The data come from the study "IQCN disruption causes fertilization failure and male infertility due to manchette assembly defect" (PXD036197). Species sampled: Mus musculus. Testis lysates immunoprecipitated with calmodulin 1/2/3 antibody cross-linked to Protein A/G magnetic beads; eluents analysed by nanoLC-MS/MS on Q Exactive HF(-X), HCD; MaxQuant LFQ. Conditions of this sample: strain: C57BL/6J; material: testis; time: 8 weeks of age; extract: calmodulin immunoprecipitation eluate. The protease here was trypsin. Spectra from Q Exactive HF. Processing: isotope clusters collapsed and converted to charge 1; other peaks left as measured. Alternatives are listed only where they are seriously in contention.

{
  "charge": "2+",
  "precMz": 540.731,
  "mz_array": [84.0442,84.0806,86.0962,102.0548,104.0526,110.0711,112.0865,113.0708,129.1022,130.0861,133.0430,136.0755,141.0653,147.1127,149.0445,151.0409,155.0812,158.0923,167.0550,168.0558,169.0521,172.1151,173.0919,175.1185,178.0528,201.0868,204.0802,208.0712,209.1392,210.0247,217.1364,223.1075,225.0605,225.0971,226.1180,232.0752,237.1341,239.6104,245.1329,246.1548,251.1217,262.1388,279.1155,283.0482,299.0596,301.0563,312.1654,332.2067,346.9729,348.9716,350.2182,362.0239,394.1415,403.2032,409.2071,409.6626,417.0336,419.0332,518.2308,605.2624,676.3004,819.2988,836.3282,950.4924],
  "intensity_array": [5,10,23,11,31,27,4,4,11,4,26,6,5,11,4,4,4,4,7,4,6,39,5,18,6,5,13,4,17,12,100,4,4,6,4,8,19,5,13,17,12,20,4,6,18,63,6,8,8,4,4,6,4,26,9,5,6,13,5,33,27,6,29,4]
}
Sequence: MIC(cam)ASDNNR - secure
Chemical formula: C40H69N15O16S2
Theoretical neutral mass: 1079.4488 Da
Bond coverage: 6 of 8
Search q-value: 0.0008
Protein match: Probable threonine protease PRSS50 (Prss50, Q8BLH5)
Position in protein: 348-356
Precursor neutral mass: 1079.447 Da
Peak identities: 175.1185 y1, 403.2032 y3, 518.2308 y4, 605.2624 y5, 676.3004 y6, 836.3282 y7, 245.1329 b2, 158.0923 y1-NH3, 819.2988 y7-NH3, 409.6626 y7-H2O 2+, 217.1364 a2, 86.0962 Imm-L/I, 104.0526 Imm-M, 112.0865 Imm-R-NH3, 133.0430 Imm-C(cam)